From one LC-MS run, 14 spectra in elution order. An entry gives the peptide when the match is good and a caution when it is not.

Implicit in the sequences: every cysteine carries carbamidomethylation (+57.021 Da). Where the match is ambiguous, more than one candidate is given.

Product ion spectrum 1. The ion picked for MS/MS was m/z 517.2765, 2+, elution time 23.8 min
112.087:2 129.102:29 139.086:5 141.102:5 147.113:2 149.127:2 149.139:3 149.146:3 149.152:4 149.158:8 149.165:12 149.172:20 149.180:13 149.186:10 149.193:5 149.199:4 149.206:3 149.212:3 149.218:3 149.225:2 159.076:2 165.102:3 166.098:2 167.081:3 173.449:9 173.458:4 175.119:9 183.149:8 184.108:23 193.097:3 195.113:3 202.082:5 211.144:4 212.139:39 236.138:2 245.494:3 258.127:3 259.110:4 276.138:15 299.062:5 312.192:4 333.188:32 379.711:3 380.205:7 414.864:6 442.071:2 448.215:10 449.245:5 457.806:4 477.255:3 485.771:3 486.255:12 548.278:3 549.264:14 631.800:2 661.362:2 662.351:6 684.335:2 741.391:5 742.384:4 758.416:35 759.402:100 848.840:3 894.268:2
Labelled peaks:
mz,ion
175.119,y1+
333.188,y3+
548.278,y5+
661.362,y6+
758.416,y7+
379.711,y7++
276.138,b2+
741.391,y7-NH3+
212.139,b2-CH4SO+
258.127,b2-H2O+
259.110,b2-NH3+
684.335,b6-NH3+
312.192,internal PIT
112.087,immonium R-NH3
Sequence: M(ox)KPITNGTR
Est. probability: 0.80
Also possible: anything else, 0.20

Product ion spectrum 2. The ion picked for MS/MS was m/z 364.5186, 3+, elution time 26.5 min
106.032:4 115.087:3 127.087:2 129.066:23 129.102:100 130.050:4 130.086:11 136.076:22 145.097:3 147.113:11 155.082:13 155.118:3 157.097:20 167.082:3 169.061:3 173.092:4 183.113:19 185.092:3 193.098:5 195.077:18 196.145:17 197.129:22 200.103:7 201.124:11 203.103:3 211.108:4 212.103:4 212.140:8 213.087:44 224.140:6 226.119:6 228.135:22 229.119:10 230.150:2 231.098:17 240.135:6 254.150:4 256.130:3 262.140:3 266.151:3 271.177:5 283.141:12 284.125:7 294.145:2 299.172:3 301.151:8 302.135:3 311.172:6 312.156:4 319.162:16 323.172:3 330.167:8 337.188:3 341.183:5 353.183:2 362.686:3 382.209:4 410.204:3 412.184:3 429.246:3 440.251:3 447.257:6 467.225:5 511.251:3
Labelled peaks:
mz,ion
147.113,y1+
262.140,y2+
319.162,y3+
447.257,y4+
129.102,y1-H2O+
130.086,y1-NH3+
301.151,y3-H2O+
302.135,y3-NH3+
429.246,y4-H2O+
197.129,a2+
136.076,immonium Y
Sequence: (pyro)-QIEAGYKGDK
Est. probability: 0.55
Also possible: anything else, 0.45

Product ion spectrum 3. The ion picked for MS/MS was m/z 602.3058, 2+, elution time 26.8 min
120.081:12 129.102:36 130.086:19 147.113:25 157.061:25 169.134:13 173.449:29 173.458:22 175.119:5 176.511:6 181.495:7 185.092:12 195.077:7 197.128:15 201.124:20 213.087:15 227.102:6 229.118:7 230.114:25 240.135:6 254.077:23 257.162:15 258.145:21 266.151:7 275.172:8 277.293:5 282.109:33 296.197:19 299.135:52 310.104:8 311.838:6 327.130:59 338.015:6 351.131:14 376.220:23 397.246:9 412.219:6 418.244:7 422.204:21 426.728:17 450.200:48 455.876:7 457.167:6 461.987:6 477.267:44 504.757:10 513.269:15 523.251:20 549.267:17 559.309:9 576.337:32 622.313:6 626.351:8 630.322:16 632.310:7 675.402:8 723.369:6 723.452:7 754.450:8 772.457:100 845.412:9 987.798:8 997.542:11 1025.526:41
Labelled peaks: nothing assigned
Sequence: unknown

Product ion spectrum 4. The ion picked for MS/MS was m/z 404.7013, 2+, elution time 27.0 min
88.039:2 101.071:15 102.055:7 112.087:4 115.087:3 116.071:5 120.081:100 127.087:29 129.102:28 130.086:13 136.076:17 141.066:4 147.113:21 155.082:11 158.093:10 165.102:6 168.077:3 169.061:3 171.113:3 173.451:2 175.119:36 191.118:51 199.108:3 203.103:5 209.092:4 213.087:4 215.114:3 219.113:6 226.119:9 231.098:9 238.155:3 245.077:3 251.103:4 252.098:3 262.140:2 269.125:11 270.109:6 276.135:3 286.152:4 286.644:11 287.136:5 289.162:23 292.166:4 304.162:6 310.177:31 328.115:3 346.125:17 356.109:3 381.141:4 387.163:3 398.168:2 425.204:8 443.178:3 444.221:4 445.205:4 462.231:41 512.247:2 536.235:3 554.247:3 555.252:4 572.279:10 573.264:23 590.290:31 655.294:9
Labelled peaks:
mz,ion
175.119,y1+
304.162,y2+
462.231,y4+
590.290,y5+
219.113,b2+
158.093,y1-NH3+
286.152,y2-H2O+
287.136,y2-NH3+
444.221,y4-H2O+
445.205,y4-NH3+
572.279,y5-H2O+
573.264,y5-NH3+
286.644,y5-H2O++
387.163,b4-NH3+
191.118,a2+
203.103,internal TE-CO
213.087,internal TE-H2O
231.098,internal TE
276.135,internal FQ
101.071,immonium Q
102.055,immonium E
112.087,immonium R-NH3
120.081,immonium F
Sequence: AFQGTER
Est. probability: 0.65
Also possible: anything else, 0.35

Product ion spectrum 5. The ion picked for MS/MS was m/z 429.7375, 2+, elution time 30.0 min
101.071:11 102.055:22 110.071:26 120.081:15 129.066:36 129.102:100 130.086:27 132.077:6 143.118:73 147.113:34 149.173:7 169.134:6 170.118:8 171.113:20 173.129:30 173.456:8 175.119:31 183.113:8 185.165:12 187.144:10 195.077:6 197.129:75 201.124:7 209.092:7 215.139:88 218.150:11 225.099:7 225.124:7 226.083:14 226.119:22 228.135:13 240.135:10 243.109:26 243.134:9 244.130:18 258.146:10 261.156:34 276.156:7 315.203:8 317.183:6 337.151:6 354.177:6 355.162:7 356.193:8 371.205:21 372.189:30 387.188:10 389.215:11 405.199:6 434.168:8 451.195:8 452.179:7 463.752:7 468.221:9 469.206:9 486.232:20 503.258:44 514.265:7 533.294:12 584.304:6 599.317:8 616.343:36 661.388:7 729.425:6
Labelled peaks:
mz,ion
147.113,y1+
261.156,y2+
389.215,y3+
503.258,y4+
616.343,y5+
729.425,y6+
243.134,b2+
129.102,y1-H2O+
130.086,y1-NH3+
244.130,y2-NH3+
371.205,y3-H2O+
372.189,y3-NH3+
486.232,y4-NH3+
599.317,y5-NH3+
225.124,b2-H2O+
102.055,a1+
215.139,a2+
356.193,internal LNQ
101.071,immonium Q
Sequence: EILNQNK
Est. probability: 0.99
Also possible: none
Mods: none | Calculated mass: 857.4607 Da | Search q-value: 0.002

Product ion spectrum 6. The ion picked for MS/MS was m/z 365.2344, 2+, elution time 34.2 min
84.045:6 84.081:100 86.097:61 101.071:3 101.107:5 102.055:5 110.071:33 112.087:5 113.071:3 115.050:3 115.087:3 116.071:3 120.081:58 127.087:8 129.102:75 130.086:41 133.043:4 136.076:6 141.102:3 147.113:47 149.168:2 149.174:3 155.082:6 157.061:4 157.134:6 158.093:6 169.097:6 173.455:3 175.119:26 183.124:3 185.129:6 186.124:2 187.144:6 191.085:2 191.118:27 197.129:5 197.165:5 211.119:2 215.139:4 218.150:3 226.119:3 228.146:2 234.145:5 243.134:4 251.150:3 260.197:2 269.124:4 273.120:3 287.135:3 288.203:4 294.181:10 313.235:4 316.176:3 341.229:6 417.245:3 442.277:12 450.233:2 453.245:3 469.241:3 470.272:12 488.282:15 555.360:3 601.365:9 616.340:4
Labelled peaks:
mz,ion
147.113,y1+
488.282,y5+
601.365,y6+
129.102,y1-H2O+
130.086,y1-NH3+
186.124,y2-H2O+
101.107,a1+
84.081,immonium K-NH3
86.097,immonium L/I
Sequence: KILNGGK
Est. probability: 0.50
Also possible: anything else, 0.50

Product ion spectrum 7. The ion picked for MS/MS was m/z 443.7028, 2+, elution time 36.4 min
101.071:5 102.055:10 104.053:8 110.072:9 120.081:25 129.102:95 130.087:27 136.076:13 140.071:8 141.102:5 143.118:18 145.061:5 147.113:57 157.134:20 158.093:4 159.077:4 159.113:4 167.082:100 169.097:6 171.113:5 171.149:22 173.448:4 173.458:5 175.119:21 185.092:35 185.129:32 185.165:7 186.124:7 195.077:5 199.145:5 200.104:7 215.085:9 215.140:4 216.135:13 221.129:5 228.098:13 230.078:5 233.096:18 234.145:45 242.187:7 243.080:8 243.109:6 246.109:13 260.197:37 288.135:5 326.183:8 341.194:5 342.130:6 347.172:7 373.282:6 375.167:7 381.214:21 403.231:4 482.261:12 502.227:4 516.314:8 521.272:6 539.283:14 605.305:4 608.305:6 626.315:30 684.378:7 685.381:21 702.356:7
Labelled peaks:
mz,ion
147.113,y1+
234.145,y2+
381.214,y3+
482.261,y4+
539.283,y5+
626.315,y6+
129.102,y1-H2O+
130.087,y1-NH3+
216.135,y2-H2O+
521.272,y5-H2O+
608.305,y6-H2O+
243.080,b2-H2O+
102.055,a1+
233.096,a2+
228.098,internal SGT-H2O
246.109,internal SGT
104.053,immonium M
120.081,immonium F
Sequence: EMSGTFSK
Est. probability: 0.98
Also possible: none
Mods: none | Calculated mass: 885.3902 Da | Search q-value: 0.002

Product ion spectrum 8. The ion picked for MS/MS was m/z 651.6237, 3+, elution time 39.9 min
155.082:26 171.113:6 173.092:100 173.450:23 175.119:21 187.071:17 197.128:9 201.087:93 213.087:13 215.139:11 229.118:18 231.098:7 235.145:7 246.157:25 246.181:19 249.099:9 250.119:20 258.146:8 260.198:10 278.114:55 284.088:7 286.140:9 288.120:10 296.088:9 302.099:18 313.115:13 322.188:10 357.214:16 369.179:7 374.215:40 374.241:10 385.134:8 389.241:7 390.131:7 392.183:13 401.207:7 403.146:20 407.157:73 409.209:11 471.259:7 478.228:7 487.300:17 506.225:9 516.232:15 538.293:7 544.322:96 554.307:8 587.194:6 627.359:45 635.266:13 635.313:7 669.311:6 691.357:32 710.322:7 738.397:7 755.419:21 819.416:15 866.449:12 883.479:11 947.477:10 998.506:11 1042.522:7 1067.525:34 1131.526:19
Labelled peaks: nothing assigned
Sequence: unassigned

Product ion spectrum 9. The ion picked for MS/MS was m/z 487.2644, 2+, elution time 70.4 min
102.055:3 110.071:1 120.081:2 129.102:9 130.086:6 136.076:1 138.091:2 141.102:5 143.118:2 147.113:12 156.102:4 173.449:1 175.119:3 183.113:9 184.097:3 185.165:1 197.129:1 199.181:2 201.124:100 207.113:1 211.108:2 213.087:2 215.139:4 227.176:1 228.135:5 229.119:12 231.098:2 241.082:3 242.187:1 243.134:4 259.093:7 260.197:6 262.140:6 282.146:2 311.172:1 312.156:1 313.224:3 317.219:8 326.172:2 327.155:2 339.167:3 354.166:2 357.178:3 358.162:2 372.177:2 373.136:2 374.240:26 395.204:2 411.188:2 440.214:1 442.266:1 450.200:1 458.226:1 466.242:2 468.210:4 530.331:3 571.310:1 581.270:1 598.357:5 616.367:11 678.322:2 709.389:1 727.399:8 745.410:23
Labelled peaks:
mz,ion
147.113,y1+
260.197,y2+
317.219,y3+
374.240,y4+
616.367,y6+
745.410,y7+
229.119,b2+
358.162,b3+
129.102,y1-H2O+
130.086,y1-NH3+
242.187,y2-H2O+
598.357,y6-H2O+
727.399,y7-H2O+
211.108,b2-H2O+
201.124,a2+
215.139,internal LE-CO
228.135,internal IGG
231.098,internal EE-CO
241.082,internal EE-H2O
243.134,internal LE
259.093,internal EE
354.166,internal LEE-H2O
357.178,internal EIGG
372.177,internal LEE
102.055,immonium E
Sequence: DLEEIGGLK
Est. probability: 0.90
Also possible: none
Mods: none | Calculated mass: 972.5128 Da | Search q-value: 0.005

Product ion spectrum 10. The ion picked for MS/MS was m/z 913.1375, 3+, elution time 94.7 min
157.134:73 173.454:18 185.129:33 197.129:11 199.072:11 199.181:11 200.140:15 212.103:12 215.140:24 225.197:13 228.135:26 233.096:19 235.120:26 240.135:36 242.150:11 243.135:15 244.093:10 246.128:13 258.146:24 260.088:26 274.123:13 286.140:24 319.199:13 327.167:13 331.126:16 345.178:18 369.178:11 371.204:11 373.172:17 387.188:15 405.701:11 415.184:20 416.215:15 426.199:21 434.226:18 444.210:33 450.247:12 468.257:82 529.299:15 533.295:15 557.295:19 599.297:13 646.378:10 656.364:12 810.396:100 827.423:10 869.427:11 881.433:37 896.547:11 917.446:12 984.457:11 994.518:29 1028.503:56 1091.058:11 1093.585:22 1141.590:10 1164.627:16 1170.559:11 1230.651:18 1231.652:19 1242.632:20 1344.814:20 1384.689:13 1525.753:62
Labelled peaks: nothing assigned
Sequence: no reliable match

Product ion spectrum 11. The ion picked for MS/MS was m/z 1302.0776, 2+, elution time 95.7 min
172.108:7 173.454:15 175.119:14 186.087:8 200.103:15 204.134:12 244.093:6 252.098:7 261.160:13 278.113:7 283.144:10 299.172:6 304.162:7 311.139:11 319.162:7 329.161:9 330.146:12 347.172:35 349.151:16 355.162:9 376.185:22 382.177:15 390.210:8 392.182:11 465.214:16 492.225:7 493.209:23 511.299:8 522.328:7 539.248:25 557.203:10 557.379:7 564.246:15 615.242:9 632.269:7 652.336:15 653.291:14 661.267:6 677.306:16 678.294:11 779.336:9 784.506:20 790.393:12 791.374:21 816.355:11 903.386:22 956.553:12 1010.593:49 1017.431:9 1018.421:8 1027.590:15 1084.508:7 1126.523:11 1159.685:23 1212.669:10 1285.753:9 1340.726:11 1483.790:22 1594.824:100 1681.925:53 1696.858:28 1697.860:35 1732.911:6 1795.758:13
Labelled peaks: nothing assigned
Sequence: not identified

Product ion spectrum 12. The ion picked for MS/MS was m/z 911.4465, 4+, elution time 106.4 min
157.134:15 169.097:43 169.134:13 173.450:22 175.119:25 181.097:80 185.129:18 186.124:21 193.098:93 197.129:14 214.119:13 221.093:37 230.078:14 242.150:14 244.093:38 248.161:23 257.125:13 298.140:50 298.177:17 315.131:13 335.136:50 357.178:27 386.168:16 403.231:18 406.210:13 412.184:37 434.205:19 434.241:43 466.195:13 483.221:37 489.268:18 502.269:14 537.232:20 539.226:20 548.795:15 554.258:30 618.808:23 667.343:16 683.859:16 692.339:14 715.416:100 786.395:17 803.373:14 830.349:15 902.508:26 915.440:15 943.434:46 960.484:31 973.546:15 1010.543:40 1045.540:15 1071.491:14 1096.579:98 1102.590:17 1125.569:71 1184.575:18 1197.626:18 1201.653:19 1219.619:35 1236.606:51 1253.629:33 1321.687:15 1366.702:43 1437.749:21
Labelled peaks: nothing assigned
Sequence: unidentified

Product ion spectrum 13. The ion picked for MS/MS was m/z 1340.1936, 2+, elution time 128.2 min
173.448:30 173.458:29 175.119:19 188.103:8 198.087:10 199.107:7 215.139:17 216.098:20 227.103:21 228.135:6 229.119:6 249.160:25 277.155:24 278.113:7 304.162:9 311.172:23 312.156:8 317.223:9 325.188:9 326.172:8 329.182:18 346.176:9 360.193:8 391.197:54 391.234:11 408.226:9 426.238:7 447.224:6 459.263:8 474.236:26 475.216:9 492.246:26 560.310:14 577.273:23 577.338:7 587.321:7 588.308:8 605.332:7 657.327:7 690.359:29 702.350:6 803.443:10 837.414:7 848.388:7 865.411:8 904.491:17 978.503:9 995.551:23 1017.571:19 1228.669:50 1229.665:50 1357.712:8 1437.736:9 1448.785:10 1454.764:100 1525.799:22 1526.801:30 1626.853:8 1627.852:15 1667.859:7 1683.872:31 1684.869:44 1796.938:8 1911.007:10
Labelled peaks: nothing assigned
Sequence: unassigned
Seems to contain ions of: YLNTLYNLGTAPEPNLTILWSER, charge 2, m/z 1339.69; its peaks: y1+ 175.119, b2+ 277.155, y2+ 304.162, b3+ 391.197, b4+ 492.246, y4+ 577.273, b5+ 605.332, y5+ 690.359, y6+ 803.443, y7+ 904.491, y8+ 1017.571, y10+ 1228.669, y11+ 1357.712, y12+ 1454.764, y13+ 1525.799, y14+ 1626.853, y15+ 1683.872, y17+ 1911.007

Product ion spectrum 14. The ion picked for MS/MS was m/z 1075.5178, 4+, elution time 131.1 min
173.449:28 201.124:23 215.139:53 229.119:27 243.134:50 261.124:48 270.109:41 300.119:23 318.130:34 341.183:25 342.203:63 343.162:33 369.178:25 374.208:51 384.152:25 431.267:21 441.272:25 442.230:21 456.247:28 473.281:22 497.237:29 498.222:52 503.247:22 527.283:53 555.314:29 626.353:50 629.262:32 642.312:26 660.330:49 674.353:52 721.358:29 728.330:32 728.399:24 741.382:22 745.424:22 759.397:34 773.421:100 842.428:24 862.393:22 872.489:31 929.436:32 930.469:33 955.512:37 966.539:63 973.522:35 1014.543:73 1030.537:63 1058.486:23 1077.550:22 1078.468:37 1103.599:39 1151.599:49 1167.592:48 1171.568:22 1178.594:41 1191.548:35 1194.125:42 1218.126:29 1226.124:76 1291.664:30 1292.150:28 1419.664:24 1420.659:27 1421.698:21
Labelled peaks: nothing assigned
Sequence: unknown

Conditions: Biological source: Fusobacterium nucleatum subsp. nucleatum ATCC 23726. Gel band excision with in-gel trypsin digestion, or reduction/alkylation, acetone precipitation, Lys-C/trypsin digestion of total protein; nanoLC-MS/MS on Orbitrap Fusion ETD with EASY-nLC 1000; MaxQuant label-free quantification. Conditions of this sample: strain: ATCC 23726; material: cells; genome: NZ_CP028109.1. Enzyme used for proteolysis: trypsin. Instrument: Orbitrap Fusion, HCD.